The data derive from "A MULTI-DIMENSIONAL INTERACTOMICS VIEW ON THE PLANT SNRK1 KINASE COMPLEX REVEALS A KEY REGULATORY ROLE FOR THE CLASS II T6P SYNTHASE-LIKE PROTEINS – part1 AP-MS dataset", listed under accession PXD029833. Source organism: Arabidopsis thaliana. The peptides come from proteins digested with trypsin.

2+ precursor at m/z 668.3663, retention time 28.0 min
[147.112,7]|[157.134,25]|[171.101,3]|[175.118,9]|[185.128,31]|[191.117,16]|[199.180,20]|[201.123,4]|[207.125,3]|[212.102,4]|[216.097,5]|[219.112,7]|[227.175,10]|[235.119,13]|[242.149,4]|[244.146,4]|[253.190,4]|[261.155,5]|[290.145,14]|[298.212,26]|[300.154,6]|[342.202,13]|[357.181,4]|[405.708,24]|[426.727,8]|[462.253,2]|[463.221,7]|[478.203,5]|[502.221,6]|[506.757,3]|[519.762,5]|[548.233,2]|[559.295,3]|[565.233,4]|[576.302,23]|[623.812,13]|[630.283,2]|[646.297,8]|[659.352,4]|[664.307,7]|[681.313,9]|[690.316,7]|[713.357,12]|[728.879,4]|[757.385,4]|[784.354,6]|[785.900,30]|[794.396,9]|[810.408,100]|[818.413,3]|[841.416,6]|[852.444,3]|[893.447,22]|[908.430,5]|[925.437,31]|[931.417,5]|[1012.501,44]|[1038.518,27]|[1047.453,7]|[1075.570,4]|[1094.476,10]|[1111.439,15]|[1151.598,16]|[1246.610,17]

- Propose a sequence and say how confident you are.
  ALLLDPHNESVK (0.99)

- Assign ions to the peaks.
  147.112 -> y1; 157.134 -> a2; 185.128 -> b2; 199.180 -> LL-CO internal; 207.125 -> PH-CO internal; 227.175 -> LL internal; 235.119 -> PH internal; 298.212 -> b3; 342.202 -> LLD internal; 357.181 -> y6^2+; 405.708 -> y7^2+; 462.253 -> y4; 463.221 -> y8^2+; 478.203 -> PHNE internal; 519.762 -> y9^2+; 565.233 -> PHNES internal; 576.302 -> y5; 664.307 -> PHNESV internal; 713.357 -> y6; 810.408 -> y7; 925.437 -> y8; 1038.518 -> y9; 1151.598 -> y10
Probable second peptide in the scan: AFSQGGPLPHPATIQPDDR, charge 3, m/z 668.67; its peaks: 175.118 -> y1; 219.112 -> b2; 290.145 -> y2; 502.221 -> y4; 630.283 -> y5; 1012.501 -> y9; 1246.610 -> y11